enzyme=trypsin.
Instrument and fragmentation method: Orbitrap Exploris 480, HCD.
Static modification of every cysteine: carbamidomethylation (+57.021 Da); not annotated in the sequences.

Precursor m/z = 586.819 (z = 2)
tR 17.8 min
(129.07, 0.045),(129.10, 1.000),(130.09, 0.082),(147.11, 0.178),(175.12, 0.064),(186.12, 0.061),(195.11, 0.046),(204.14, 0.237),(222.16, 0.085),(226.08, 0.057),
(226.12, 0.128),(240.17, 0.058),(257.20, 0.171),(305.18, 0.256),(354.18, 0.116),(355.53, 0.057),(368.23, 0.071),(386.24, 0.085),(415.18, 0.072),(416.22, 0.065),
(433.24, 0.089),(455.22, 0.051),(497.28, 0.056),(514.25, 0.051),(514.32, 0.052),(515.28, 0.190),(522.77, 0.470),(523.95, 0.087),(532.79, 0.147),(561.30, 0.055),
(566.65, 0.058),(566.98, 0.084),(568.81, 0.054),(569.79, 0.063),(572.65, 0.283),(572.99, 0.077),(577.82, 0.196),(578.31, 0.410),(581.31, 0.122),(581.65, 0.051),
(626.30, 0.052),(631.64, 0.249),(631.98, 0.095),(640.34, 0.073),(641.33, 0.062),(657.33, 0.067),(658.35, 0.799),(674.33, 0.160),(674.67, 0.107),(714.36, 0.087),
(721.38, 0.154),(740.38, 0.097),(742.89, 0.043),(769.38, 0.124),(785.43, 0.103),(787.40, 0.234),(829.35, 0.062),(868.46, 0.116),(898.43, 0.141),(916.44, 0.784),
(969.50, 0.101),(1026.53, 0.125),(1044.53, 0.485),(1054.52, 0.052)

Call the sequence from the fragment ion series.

At charge 2+, a precursor m/z of 586.819 gives a neutral mass of 1171.623 Da.

y series, read from the C-terminus, starting from water plus a proton (19.018):
y1 147.11: +128.09 = K
y2 204.14: +57.03 = G
y3 305.18: +101.04 = T
y4 433.24: +128.06 = Q
y5 561.30: +128.06 = Q
y6 658.35: +97.05 = P
y7 787.40: +129.05 = E
y8 916.44: +129.04 = E
y9 1044.53: +128.09 = K
From: last y ion; to: whole peptide (MH+); difference: 128.10 = K

The b ladder begins at 1.007 (a proton) and is read from the N-terminus:
b2 257.20: +256.19 = tentatively K + K
b3 386.24: +129.04 = E
b4 515.28: +129.04 = E
b? 868.46: +353.18 = a gap that this step does not resolve
b? 969.50: +101.04 = T
b? 1026.53: +57.03 = G
What remains between the final b ion and the whole peptide (MH+, less water)? 128.09 = K

Calculated mass 1171.620 Da; matched peptide KKEEPQQTGK.

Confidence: 0.99
Fragment ions:
- 129.10: y1-H2O
- 130.09: y1-NH3
- 147.11: y1
- 186.12: y2-H2O
- 204.14: y2
- 240.17: b2-NH3
- 257.20: b2
- 305.18: y3
- 354.18: internal PQQ
- 368.23: b3-H2O
- 386.24: b3
- 416.22: y4-NH3
- 433.24: y4
- 497.28: b4-H2O
- 515.28: b4
- 522.77: y9++
- 561.30: y5
- 577.82: p-H2O++
- 578.31: p-NH3++
- 640.34: y6-H2O
- 641.33: y6-NH3
- 658.35: y6
- 769.38: y7-H2O
- 787.40: y7
- 868.46: b7
- 898.43: y8-H2O
- 916.44: y8
- 969.50: b8
- 1026.53: b9
- 1044.53: y9